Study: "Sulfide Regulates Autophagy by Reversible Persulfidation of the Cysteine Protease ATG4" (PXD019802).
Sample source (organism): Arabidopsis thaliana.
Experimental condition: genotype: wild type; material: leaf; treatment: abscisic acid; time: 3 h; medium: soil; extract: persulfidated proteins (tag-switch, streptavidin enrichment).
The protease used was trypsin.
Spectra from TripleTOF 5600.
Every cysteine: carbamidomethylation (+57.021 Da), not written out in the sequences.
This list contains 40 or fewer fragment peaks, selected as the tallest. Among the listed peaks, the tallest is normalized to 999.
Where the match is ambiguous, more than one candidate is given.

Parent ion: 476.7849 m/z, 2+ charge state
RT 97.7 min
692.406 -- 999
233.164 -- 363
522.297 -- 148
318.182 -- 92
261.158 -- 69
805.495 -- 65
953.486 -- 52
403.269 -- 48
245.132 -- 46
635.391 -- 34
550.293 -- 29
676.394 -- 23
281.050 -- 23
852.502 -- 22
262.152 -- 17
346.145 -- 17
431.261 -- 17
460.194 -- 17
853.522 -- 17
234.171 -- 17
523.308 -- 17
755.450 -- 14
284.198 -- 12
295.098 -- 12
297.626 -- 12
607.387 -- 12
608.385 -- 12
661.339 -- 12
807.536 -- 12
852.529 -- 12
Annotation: 262.152 is y2 +SR; 522.297 is y4 +FL; 635.391 is y5 +L; 692.406 is y6 +G; 805.495 is y7 +I; 261.158 is b2 +FI; 318.182 is b3 +G; 431.261 is b4 +L; 233.164 is a2; 403.269 is a4; 284.198 is IGL internal
Sequence: FIGLFLSR - 0.99
Modifications: none | Matched intensity: 83% | Precursor neutral mass: 951.555 Da